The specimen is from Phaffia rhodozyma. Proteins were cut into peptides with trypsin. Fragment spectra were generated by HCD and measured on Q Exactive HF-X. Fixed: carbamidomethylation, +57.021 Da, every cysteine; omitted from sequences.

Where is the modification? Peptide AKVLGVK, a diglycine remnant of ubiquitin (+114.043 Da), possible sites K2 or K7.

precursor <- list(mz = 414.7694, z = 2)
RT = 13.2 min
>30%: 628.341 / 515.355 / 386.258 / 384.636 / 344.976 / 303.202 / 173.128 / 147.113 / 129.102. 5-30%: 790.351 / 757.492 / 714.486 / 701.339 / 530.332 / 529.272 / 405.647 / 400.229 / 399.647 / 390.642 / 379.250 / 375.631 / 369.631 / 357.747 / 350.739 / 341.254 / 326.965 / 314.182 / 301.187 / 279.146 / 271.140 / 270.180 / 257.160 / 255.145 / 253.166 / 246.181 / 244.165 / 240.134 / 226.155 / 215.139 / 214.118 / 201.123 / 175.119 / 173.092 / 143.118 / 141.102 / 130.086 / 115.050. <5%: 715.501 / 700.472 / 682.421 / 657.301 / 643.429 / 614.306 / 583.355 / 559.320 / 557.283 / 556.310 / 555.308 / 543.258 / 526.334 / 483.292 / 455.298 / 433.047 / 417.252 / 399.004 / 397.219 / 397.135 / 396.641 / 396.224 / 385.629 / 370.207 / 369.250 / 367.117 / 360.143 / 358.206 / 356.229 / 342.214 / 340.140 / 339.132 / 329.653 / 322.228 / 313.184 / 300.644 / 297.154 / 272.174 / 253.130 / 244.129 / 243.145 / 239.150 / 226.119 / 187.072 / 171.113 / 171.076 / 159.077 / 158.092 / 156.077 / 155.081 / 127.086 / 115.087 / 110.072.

The modification sits at K2, so the peptide is AK[GG]VLGVK. The modification must be on K2, not on K7, to fit y1 at 147.113, y3 at 303.202 and y5 at 515.355.

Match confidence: 98%
Annotation: y1 at 147.113, y2 at 246.181, y3 at 303.202, y5 at 515.355, y6 at 757.492, y6 2+ at 379.250, b2 at 314.182, b4 at 526.334, b5 at 583.355, b6 at 682.421, y1-H2O at 129.102, y1-NH3 at 130.086, b2-NH3 at 297.154, b3-NH3 at 396.224